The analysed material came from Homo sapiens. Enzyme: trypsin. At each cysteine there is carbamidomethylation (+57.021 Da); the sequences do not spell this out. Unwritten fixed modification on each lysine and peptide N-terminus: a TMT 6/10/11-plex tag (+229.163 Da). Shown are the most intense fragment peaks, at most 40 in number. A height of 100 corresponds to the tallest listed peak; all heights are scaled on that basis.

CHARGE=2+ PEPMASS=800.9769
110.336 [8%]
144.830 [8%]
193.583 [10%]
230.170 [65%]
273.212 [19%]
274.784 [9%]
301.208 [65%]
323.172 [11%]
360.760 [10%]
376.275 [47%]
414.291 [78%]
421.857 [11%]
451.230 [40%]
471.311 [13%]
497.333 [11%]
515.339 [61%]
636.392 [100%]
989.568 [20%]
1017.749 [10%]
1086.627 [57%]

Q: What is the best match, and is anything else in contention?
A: AITPPQQPYK [0.99]

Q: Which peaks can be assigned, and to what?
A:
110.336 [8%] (?)
144.830 [8%] (?)
193.583 [10%] (?)
230.170 [65%] (whole tag)
273.212 [19%] (a1)
274.784 [9%] (?)
301.208 [65%] (b1)
323.172 [11%] (int(PPQ))
360.760 [10%] (?)
376.275 [47%] (y1)
414.291 [78%] (b2)
421.857 [11%] (?)
451.230 [40%] (int(PPQQ))
471.311 [13%] (?)
497.333 [11%] (b3-H2O)
515.339 [61%] (b3)
636.392 [100%] (y3)
989.568 [20%] (y6)
1017.749 [10%] (?)
1086.627 [57%] (?)

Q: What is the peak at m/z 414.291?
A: The annotation at m/z 414.291 is b2, which stands for the first 2 residues (AI), charge 1+.

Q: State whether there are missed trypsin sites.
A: No missed sites.